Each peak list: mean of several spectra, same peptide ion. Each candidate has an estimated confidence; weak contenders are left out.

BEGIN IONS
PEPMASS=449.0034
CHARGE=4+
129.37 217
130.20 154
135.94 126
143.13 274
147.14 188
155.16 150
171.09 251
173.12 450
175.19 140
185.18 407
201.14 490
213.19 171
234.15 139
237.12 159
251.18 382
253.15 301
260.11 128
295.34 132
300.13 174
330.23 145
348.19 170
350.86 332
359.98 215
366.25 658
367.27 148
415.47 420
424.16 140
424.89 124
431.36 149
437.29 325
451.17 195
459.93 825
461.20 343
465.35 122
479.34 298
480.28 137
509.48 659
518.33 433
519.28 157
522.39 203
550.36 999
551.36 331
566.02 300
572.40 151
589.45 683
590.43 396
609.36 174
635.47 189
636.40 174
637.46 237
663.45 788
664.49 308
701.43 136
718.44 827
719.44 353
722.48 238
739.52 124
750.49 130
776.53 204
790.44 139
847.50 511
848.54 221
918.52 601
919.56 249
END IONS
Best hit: LHDIALLVAEEASQRK
Certainty: 99%
Other candidates: n/a
Mods: none
Theoretical neutral mass: 1791.9843 Da
Intensity explained: 62%
Bond coverage: 13 of 15
Labelled peaks: 147.14 = y1, 251.18 = b2, 295.34 = y5 2+, 348.19 = b3-H2O, 359.98 = y6 2+, 366.25 = b3, 367.27 = b3 13C, 415.47 = y11 3+, 431.36 = y3, 459.93 = y8 2+, 479.34 = b4, 509.48 = y9 2+, 518.33 = y4, 519.28 = y4 13C, 522.39 = a5, 550.36 = b5, 551.36 = b5 13C, 566.02 = y10 2+, 572.40 = y5-NH3, 589.45 = y5, 635.47 = a6, 663.45 = b6, 664.49 = b6 13C, 701.43 = y6-NH3, 718.44 = y6, 719.44 = y6 13C, 776.53 = b7, 847.50 = y7, 848.54 = y7 13C, 918.52 = y8, 919.56 = y8 13C

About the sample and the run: The biological source of the sample is Zea mays. Fragmentation type: HCD. Expect fragment mass errors of up to 0.5 m/z.